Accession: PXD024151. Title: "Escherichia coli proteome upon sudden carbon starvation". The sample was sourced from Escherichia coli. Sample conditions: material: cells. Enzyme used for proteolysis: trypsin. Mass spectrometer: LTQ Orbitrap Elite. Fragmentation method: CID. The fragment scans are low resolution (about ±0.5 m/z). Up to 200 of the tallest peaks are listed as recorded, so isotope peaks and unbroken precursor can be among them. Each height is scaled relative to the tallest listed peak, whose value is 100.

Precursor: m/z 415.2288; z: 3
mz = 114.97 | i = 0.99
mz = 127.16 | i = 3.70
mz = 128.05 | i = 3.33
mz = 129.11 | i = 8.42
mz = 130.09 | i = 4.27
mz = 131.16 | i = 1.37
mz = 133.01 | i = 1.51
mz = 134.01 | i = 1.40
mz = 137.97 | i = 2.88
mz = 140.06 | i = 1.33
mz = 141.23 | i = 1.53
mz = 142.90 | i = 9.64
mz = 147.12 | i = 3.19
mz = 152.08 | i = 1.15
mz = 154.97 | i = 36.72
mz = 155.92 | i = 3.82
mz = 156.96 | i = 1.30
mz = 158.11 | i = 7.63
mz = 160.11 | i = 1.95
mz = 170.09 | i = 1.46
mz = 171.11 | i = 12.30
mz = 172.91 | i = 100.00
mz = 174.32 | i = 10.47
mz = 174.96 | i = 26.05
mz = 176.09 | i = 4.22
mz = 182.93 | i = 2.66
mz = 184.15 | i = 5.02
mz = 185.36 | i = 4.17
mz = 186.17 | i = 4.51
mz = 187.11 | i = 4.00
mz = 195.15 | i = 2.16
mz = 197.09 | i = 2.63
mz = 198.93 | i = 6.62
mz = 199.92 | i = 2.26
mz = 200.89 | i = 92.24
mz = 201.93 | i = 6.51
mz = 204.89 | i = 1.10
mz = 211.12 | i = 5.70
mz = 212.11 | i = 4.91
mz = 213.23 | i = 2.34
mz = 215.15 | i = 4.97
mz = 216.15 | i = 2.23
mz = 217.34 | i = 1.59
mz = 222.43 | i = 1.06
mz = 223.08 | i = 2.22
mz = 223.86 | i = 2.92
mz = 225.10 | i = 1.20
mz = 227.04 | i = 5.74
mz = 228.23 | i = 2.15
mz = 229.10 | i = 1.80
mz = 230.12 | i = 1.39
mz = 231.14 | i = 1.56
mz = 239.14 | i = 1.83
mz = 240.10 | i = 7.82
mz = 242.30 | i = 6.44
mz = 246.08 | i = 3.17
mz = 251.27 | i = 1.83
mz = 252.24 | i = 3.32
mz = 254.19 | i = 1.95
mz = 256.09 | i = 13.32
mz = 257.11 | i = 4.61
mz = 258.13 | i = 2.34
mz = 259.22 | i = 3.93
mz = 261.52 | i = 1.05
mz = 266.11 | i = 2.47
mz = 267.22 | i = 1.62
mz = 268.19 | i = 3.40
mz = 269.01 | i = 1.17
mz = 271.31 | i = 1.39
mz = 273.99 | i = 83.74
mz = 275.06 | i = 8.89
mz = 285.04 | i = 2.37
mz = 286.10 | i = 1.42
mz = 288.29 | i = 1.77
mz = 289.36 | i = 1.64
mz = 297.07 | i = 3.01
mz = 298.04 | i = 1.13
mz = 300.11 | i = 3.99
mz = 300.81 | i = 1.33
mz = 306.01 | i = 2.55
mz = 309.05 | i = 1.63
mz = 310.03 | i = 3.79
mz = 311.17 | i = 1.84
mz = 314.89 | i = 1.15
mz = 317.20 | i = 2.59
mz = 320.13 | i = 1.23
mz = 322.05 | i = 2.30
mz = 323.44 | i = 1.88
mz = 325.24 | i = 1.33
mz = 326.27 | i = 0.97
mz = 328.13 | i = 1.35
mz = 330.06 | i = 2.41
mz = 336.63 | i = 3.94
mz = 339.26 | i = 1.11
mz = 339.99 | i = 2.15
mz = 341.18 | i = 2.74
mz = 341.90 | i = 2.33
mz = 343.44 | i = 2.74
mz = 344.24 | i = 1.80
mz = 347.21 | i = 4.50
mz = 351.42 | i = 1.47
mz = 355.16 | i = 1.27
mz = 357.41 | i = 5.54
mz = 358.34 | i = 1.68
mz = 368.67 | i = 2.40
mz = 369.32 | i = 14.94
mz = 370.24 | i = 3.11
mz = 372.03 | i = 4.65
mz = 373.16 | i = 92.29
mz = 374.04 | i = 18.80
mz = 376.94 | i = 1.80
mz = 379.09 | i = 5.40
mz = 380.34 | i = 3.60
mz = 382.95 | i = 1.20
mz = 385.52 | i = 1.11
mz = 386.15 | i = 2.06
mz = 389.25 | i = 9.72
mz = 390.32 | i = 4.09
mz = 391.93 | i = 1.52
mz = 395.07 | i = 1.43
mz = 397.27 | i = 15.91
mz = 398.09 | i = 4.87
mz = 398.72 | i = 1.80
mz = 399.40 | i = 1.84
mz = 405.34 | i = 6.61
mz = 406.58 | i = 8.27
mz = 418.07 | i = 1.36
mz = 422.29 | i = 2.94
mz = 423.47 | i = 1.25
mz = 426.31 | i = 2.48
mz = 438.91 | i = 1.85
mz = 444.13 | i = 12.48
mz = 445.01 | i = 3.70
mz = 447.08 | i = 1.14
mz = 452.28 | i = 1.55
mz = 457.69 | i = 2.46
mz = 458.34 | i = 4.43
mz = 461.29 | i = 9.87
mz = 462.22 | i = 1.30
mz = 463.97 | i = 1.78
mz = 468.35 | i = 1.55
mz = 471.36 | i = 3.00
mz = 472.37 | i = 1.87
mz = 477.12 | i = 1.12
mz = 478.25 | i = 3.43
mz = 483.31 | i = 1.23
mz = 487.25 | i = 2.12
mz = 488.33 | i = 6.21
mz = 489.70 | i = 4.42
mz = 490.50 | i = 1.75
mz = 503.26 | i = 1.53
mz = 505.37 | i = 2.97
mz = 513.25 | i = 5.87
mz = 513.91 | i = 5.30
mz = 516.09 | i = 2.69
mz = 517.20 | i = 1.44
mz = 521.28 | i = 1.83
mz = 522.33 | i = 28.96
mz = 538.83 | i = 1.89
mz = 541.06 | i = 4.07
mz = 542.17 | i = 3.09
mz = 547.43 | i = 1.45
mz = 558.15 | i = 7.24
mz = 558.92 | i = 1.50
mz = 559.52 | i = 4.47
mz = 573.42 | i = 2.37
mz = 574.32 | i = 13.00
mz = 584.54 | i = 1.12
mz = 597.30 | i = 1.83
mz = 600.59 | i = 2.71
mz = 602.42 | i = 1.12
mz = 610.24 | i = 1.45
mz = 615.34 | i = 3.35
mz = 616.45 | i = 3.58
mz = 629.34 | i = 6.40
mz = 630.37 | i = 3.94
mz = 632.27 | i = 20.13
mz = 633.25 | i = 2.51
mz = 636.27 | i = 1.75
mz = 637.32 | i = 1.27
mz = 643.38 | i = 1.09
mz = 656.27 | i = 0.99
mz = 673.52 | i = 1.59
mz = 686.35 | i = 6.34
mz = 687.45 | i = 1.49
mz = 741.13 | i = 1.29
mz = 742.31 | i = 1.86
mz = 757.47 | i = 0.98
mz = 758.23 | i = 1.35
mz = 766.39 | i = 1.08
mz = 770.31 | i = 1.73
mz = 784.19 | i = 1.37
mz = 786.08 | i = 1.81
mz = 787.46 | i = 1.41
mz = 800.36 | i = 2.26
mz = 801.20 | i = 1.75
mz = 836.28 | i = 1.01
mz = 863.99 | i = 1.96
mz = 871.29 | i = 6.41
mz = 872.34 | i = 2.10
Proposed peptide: AEEKIDNAVVR
P(correct): 0.99
Other possibilities: none close
Molecular formula: C52H90N16O19 | Mass error: +6.2 ppm | Explained intensity: 44% | Backbone bonds with an ion: 7 of 10 | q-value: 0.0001 | Organism: Escherichia coli
Assignments:
- 174.96: y1
- 273.99: y2
- 373.16: y3
- 444.13: y4
- 558.15: y5
- 522.33: y9^2
- 200.89: b2
- 330.06: b3
- 871.29: b8
- 256.09: y2-H2O
- 172.91: a2
- 374.04: y3+i
- 445.01: y4+i
- 872.34: b8+i